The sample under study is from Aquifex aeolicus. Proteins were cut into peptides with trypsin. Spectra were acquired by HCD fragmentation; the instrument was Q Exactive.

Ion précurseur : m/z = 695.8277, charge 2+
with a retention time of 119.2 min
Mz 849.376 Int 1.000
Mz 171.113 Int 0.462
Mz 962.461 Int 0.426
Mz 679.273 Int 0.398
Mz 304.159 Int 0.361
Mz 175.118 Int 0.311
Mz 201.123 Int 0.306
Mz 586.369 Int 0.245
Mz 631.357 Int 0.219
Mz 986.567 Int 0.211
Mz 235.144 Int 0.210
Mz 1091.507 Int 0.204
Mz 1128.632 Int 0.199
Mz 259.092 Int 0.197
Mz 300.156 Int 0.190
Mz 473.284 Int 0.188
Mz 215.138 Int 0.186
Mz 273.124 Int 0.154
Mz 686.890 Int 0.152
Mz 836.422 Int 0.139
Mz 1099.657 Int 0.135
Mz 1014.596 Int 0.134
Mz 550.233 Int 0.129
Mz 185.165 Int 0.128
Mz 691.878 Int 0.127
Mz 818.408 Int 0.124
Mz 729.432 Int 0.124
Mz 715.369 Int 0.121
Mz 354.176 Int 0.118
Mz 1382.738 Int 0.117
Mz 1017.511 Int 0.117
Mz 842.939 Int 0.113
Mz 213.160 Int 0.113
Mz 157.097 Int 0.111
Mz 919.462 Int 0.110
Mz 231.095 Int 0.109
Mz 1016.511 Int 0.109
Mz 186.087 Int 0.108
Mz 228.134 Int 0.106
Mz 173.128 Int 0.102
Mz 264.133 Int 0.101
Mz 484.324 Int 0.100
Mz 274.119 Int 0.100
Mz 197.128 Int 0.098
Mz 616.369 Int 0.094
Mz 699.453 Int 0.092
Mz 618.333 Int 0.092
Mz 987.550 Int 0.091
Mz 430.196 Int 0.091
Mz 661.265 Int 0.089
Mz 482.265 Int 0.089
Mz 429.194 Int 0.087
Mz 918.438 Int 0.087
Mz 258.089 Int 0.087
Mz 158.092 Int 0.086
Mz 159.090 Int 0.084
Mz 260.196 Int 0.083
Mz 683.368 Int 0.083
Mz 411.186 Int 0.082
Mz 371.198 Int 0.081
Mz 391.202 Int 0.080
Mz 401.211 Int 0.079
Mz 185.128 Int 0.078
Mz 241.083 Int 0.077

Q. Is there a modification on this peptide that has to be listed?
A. No reportable modification.

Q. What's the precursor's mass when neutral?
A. The calculation (m/z − 1.00728) × 2 returns 1389.641 Da.

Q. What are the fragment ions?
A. 175.12 is y1, 304.16 is y2, 550.23 is y4, 679.27 is y5, 849.38 is y7, 962.46 is y8, 1091.51 is y9, 171.11 is b2, 300.16 is b3, 429.19 is b4, 158.09 is y1-NH3, 661.27 is y5-H2O, 411.19 is b4-H2O

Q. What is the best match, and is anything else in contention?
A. GLEELGIEMDER
How sure: almost certain, 99%

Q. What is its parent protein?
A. Dihydrolipoyl dehydrogenase (lpdA, O66945), residues 275 to 286.

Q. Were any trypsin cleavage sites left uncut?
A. Missed cleavages: none.

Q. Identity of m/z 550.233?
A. Ion y4 is the peak at m/z 550.233: the last 4 residues (MDER), charge 1+.

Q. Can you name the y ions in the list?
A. y1, y2, y4, y5, y7, y8 and y9.